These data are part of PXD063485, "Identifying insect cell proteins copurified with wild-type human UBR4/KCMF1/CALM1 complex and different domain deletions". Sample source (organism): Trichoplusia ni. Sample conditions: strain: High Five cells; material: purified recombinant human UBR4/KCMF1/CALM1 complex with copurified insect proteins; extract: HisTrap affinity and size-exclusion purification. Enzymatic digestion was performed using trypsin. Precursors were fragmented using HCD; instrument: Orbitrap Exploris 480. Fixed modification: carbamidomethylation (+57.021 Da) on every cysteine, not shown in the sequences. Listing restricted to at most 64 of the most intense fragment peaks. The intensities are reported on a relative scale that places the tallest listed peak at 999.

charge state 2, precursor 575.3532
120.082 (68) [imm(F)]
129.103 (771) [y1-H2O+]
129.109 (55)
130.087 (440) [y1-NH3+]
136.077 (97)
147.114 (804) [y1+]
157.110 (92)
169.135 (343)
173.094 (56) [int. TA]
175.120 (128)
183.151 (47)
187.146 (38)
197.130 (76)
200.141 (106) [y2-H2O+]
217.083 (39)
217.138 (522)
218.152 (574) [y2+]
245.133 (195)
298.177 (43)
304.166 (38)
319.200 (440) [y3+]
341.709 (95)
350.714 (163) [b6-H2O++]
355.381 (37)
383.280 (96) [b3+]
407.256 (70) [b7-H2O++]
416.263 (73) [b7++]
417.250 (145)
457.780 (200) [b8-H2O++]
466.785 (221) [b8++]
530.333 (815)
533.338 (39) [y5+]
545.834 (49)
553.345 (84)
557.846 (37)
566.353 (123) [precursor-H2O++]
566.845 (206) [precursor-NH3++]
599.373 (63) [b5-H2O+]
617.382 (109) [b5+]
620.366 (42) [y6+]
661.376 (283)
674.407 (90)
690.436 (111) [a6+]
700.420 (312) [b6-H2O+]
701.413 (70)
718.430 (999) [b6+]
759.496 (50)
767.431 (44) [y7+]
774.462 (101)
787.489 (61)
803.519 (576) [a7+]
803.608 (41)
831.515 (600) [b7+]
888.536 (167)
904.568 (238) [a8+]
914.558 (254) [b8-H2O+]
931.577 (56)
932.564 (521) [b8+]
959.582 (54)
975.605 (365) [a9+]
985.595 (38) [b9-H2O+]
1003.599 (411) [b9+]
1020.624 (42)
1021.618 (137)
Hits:
- RLIFSTITAK 0.99
Modifications: none
Calculated mass: 1148.6917 Da
Bonds covered: 7 of 9
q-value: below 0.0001
Protein match: 26S proteasome regulatory subunit 6B (LOC113496212, A0A7E5VS51)
Location: 339-348
Organism: Trichoplusia ni
Measured neutral mass: 1148.692 Da